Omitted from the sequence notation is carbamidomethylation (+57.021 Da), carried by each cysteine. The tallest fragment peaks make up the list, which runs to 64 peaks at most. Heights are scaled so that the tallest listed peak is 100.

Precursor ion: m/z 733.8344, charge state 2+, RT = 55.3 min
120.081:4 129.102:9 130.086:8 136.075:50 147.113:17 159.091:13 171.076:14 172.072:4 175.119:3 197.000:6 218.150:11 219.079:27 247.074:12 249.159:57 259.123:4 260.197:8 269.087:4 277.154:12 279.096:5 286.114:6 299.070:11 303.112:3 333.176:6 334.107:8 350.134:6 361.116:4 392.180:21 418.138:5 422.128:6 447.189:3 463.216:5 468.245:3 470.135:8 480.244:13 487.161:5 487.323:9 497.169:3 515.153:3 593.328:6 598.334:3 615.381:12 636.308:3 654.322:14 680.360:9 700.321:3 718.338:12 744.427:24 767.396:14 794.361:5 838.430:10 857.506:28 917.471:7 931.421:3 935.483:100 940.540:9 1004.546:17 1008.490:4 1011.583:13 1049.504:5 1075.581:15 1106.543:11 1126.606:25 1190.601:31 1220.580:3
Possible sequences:
1. DMNGNPASSIFDAK [0.99]
Formula: C61H95N17O23S
Mass error: +2.4 ppm
Organism: Sordaria macrospora
Neutral mass: 1465.654 Da
Cleavage: one end was not made by the enzyme
Annotated peaks:
120.08: Imm-F
129.10: y1-H2O+
130.09: y1-NH3+
147.11: y1+
218.15: y2+
219.08: a2+
247.07: b2+
286.11: int NGN
303.11: int MNG
333.18: y3+
361.12: b3+
418.14: b4+
463.22: y4-NH3+
468.25: y9++
480.24: y4+
515.15: b5-NH3+
593.33: y5+
680.36: y6+
767.40: y7+
838.43: y8+
917.47: y9-H2O+
935.48: y9+
1106.54: y11+
1220.58: y12+

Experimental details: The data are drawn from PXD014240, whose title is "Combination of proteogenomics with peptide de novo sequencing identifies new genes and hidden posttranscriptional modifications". Organism of origin: Sordaria macrospora. Experimental condition: strain: R19027 (wild type); genotype: wild type; genome: PRJNA391581; material: mycelium; time: 7 days; medium: BMM liquid medium; method: trypsin digestion, pH 8. Proteolysis: trypsin.